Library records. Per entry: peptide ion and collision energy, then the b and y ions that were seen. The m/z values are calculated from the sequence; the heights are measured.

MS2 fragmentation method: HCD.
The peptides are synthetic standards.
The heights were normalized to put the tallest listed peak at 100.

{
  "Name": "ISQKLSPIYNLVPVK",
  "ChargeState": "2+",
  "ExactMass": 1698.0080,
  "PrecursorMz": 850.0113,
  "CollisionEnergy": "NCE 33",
  "peaks": [[147.113, 23, "y1"], [201.123, 7, "b2"], [246.181, 8, "y2"], [329.182, 5, "b3"], [343.234, 100, "y3"], [377.727, 1, "b7^2"], [434.269, 1, "b8^2"], [442.302, 12, "y4"], [457.277, 13, "b4"], [515.800, 3, "b9^2"], [555.386, 3, "y5"], [570.361, 24, "b5"], [572.822, 9, "b10^2"], [629.364, 4, "b11^2"], [657.393, 14, "b6"], [669.429, 4, "y6"], [685.924, 5, "y12^2"], [754.446, 1, "b7"], [793.469, 3, "y14^2"], [832.493, 5, "y7"], [867.530, 6, "b8"], [1030.593, 5, "b9"], [1042.630, 26, "y9"], [1129.662, 32, "y10"], [1144.636, 6, "b10"], [1242.746, 20, "y11"], [1257.720, 5, "b11"], [1356.789, 6, "b12"], [1370.841, 6, "y12"]]
}

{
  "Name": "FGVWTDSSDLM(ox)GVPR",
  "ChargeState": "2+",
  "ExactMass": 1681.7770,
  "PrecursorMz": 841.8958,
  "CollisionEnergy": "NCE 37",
  "peaks": [[175.119, 21, "y1"], [205.097, 86, "b2"], [272.172, 100, "y2"], [304.166, 31, "b3"], [371.240, 8, "y3"], [428.262, 39, "y4"], [490.245, 18, "b4"], [575.297, 16, "y5"], [591.293, 8, "b5"], [688.381, 29, "y6"], [706.320, 2, "b6"], [803.408, 12, "y7"], [890.440, 17, "y8"], [977.472, 32, "y9"], [1092.499, 39, "y10"], [1193.547, 54, "y11"], [1379.626, 11, "y12"]]
}

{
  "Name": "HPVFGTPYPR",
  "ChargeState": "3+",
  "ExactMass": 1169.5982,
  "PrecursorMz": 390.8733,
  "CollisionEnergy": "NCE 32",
  "peaks": [[118.063, 1, "b2^2"], [136.589, 2, "y2^2"], [175.119, 100, "y1"], [235.119, 27, "b2"], [266.648, 19, "y4^2"], [269.642, 1, "b5^2"], [272.172, 58, "y2"], [334.187, 13, "b3"], [435.235, 28, "y3"], [481.256, 10, "b4"], [532.288, 74, "y4"], [538.277, 22, "b5"], [639.325, 3, "b6"], [690.357, 1, "y6"]]
}

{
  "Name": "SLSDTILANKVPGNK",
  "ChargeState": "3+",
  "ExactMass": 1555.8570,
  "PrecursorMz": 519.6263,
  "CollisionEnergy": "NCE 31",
  "peaks": [[131.081, 1, "y2^2"], [147.113, 21, "y1"], [201.123, 39, "b2"], [261.156, 5, "y2"], [318.177, 4, "y3"], [414.240, 4, "y8^2"], [415.230, 62, "y4"], [470.782, 9, "y9^2"], [514.298, 13, "y5"], [527.324, 7, "y10^2"], [577.848, 11, "y11^2"], [635.362, 12, "y12^2"], [642.393, 3, "y6"], [648.862, 6, "b13^2"], [678.878, 100, "y13^2"], [735.420, 3, "y14^2"], [756.436, 7, "y7"], [827.473, 16, "y8"], [940.557, 12, "y9"]]
}

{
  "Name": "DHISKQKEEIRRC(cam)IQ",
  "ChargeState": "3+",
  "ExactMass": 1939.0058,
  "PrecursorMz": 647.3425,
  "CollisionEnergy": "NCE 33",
  "peaks": [[147.076, 38, "y1"], [253.093, 84, "b2"], [260.160, 2, "y2"], [366.177, 17, "b3"], [423.242, 13, "y6^2"], [487.764, 6, "y7^2"], [616.332, 3, "y9^2"], [680.362, 10, "y10^2"], [744.409, 14, "y11^2"], [787.925, 100, "y12^2"], [844.467, 77, "y13^2"], [845.477, 14, "y6"]]
}

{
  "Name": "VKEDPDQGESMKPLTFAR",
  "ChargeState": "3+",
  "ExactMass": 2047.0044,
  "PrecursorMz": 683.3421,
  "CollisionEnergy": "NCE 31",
  "peaks": [[175.119, 8, "y1"], [228.171, 18, "b2"], [246.156, 3, "y2"], [352.708, 10, "y6^2"], [357.213, 10, "b3"], [393.224, 5, "y3"], [416.756, 4, "y7^2"], [472.240, 16, "b4"], [482.276, 1, "y8^2"], [494.272, 11, "y4"], [499.725, 1, "b9^2"], [525.792, 5, "y9^2"], [543.241, 1, "b10^2"], [590.313, 1, "y10^2"], [607.356, 5, "y5"], [618.824, 4, "y11^2"], [682.853, 20, "y12^2"], [684.320, 17, "b6"], [704.409, 100, "y6"], [721.335, 1, "b13^2"], [740.367, 6, "y13^2"], [788.893, 86, "y14^2"], [812.378, 2, "b7"], [828.401, 1, "b15^2"], [832.504, 14, "y7"], [846.406, 19, "y15^2"], [869.400, 1, "b8"], [901.935, 9, "b16^2"], [910.928, 34, "y16^2"], [963.544, 6, "y8"], [974.975, 4, "y17^2"], [998.443, 3, "b9"], [1050.576, 12, "y9"], [1085.475, 3, "b10"], [1179.619, 4, "y10"], [1216.515, 6, "b11"], [1236.641, 9, "y11"], [1344.610, 2, "b12"], [1364.699, 2, "y12"], [1479.726, 1, "y13"]]
}

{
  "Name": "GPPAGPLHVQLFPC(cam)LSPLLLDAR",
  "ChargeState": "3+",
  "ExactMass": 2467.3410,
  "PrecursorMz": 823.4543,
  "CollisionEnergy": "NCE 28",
  "peaks": [[155.081, 26, "b2"], [175.119, 2, "y1"], [246.156, 26, "y2"], [252.134, 7, "b3"], [323.171, 7, "b4"], [361.183, 5, "y3"], [380.193, 4, "b5"], [399.248, 12, "y7^2"], [442.764, 6, "y8^2"], [474.267, 5, "y4"], [477.761, 7, "b10^2"], [534.303, 20, "b11^2"], [579.321, 5, "y10^2"], [587.351, 6, "y5"], [590.330, 2, "b7"], [607.838, 40, "b12^2"], [627.847, 100, "y11^2"], [656.364, 4, "b13^2"], [700.435, 3, "y6"], [701.382, 14, "y12^2"], [727.389, 3, "b8"], [736.379, 9, "b14^2"], [792.921, 9, "b15^2"], [797.488, 55, "y7"], [826.457, 5, "b9"], [836.437, 11, "b16^2"], [884.520, 43, "y8"], [940.017, 3, "y16^2"], [941.506, 1, "b18^2"], [954.516, 6, "b10"], [997.604, 19, "y9"], [998.048, 2, "b19^2"], [1045.085, 4, "y18^2"], [1067.600, 16, "b11"], [1073.596, 9, "y19^2"], [1109.114, 4, "y20^2"], [1157.635, 60, "y10"], [1157.641, 60, "y21^2"], [1214.668, 54, "b12"], [1254.688, 74, "y11"], [1401.756, 5, "y12"], [1471.751, 1, "b14"], [1514.840, 1, "y13"], [1584.836, 1, "b15"], [1642.899, 1, "y14"], [1671.868, 2, "b16"]]
}

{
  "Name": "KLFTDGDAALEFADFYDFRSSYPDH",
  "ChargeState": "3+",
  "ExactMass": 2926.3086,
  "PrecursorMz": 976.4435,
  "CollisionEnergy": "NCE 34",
  "peaks": [[156.077, 100, "y1"], [242.186, 7, "b2"], [271.104, 12, "y2"], [368.156, 47, "y3"], [389.255, 8, "b3"], [460.230, 2, "b9^2"], [490.302, 2, "b4"], [504.730, 8, "y8^2"], [531.220, 9, "y4"], [605.329, 9, "b5"], [705.284, 5, "y6"], [717.310, 10, "y11^2"], [777.378, 9, "b7"], [848.415, 9, "b8"], [861.385, 2, "y7"], [883.876, 4, "y14^2"], [919.452, 21, "b9"], [1008.453, 16, "y8"], [1032.536, 10, "b10"], [1123.480, 10, "y9"], [1161.579, 10, "b11"], [1286.544, 5, "y10"], [1433.612, 4, "y11"]]
}